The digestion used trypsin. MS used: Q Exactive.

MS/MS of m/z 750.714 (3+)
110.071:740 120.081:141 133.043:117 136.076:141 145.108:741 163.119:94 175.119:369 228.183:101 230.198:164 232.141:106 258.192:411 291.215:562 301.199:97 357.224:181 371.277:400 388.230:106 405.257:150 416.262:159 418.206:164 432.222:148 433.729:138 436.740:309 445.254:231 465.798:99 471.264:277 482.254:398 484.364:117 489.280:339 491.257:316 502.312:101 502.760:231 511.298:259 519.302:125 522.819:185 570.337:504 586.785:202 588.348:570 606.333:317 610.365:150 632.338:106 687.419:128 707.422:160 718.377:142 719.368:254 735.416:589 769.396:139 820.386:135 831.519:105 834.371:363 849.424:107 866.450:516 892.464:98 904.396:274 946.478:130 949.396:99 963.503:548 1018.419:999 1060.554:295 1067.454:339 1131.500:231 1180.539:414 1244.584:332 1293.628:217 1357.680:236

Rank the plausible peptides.
[iTRAQ4plex]-GVSTVFHC[Carbamidomethyl]ASPPPYSNNK[iTRAQ4plex], almost certain

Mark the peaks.
110.07: H immonium
120.08: F immonium
133.04: C(cam) immonium
136.08: Y immonium
145.11: intact tag
291.22: y1
301.20: b2
388.23: b3
405.26: y2
433.73: y6(2+)
436.74: b7(2+)
471.26: b4-H2O
482.25: y7(2+)
489.28: b4
519.30: y3
570.34: b5-H2O
586.79: b10-H2O(2+)
588.35: b5
606.33: y4
707.42: a6
735.42: b6
769.40: y5
849.42: y6-NH3
866.45: y6
946.48: y7-NH3
963.50: y7
1060.55: y8